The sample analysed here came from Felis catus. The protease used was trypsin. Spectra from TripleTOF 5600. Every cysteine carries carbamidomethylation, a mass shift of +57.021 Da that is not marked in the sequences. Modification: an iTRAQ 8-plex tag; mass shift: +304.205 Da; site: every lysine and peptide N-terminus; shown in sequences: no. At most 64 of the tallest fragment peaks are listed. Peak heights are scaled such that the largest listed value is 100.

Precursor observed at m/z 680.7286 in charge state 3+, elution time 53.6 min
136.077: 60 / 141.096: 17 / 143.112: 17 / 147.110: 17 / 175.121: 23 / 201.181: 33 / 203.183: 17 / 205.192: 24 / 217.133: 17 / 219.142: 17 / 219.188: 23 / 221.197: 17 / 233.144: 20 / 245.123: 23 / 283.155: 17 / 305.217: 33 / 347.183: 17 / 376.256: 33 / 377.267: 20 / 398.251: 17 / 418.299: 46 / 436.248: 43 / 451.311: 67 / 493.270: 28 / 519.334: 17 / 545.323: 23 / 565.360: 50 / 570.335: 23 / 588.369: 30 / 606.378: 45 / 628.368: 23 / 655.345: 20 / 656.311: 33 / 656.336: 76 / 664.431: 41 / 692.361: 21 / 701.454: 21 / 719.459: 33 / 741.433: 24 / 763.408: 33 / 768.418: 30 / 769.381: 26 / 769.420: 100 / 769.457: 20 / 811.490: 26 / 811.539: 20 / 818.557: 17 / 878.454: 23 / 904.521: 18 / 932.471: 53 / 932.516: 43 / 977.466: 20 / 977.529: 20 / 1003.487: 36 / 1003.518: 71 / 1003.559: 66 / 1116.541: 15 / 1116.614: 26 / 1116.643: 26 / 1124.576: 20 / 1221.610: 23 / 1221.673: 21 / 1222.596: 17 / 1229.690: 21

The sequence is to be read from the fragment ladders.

The precursor sits at m/z 680.7286 with charge 3+, so the neutral mass is 2039.164 Da.

The y ladder begins at 19.018 (water plus a proton) and is read from the C-terminus:
y1 451.311: +432.293 = K(+304.21)
y2 565.360: +114.049 = N
y3 664.431: +99.071 = V
y4 811.490: +147.059 = F
From the last y ion up to MH+: 1228.68 = residues left unassigned

b-ion series, N-terminus onward, starting at 1.007 (a proton):
b1 436.248: +435.241 = M with the terminal +304.21
b2 493.270: +57.022 = G
b3 656.336: +163.066 = Y
b4 769.420: +113.084 = L/I
b5 932.471: +163.051 = Y
b6 1003.518: +71.047 = A
b7 1116.614: +113.096 = L/I
b8 1229.690: +113.076 = L/I

Peptide matched to the spectrum: MGYIYALLFVNK, computed mass 2039.174 Da. Caveat: nothing in these steps tells L from I.

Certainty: near certain, 99%
Peak assignments: {"immonium Y": 136.08, "b_1": 436.25, "y_1": 451.31, "b_2": 493.27, "y_6^2": 519.33, "y_2": 565.36, "b_3": 656.34, "y_3": 664.43, "b_4": 769.42, "y_4": 811.49, "b_5": 932.47, "b_6": 1003.52, "b_7": 1116.61, "b_8": 1229.69}